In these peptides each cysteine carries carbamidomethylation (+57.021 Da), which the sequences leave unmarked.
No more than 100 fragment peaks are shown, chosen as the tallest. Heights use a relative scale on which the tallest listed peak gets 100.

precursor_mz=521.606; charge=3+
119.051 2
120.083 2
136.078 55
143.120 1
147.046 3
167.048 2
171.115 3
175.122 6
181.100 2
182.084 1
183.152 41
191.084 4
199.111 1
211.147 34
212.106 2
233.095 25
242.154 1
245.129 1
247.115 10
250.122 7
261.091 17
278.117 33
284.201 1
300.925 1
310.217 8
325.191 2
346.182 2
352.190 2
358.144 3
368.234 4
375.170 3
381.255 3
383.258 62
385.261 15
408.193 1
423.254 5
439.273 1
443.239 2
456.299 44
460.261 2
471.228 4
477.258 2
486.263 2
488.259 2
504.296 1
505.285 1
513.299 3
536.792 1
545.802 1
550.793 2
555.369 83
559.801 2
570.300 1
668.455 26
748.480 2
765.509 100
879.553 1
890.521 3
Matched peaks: 247.115 is y2; 242.154 is b3; 486.263 is b10++; 559.801 is b11++; 477.258 is b10-H2O++; 550.793 is b11-H2O++; 120.083 is imm(F)
Candidate peptides: {"AGIIHTPHGSFPTPM": "35%"}
Observed mass: 1561.796 Da

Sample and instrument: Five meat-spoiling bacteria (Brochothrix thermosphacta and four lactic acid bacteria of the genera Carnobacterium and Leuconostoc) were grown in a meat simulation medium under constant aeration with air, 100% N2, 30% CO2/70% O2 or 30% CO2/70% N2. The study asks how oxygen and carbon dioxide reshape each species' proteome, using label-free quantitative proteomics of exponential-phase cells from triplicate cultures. The sample: material: bacterial cells; medium: meat simulation medium; time: exponential growth phase. Cleavage enzyme: trypsin. Mass spectrometer Q Exactive HF-X, fragmentation HCD.